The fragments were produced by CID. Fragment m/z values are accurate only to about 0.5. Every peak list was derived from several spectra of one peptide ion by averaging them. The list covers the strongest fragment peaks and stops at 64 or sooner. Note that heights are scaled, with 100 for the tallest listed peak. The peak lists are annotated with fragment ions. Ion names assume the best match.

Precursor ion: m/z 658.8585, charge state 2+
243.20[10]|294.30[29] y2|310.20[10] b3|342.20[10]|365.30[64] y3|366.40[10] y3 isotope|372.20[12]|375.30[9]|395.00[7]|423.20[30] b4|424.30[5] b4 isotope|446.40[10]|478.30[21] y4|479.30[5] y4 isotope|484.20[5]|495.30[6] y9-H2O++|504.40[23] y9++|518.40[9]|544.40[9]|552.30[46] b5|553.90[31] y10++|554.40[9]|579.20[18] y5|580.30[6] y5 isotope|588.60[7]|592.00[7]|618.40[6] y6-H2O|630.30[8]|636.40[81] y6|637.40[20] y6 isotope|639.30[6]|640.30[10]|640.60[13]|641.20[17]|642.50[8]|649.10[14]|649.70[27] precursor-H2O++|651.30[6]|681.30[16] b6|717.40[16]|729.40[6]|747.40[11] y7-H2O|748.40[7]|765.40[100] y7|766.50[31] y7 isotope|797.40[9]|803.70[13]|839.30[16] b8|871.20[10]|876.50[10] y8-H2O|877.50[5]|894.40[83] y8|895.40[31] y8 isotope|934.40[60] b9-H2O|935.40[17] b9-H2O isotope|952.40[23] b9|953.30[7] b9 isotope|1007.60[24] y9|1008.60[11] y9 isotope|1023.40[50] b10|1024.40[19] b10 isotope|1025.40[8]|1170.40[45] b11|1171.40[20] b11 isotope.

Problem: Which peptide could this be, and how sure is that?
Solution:
  E(-18.01)VVLEEGTIAFK [0.99]

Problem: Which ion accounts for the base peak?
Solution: You are looking at y7 at m/z 765.40, which corresponds to the last 7 residues (EGTIAFK), charge 1+.

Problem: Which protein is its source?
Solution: Platelet glycoprotein 4 (Cd36, Q07969), residues 41 to 52.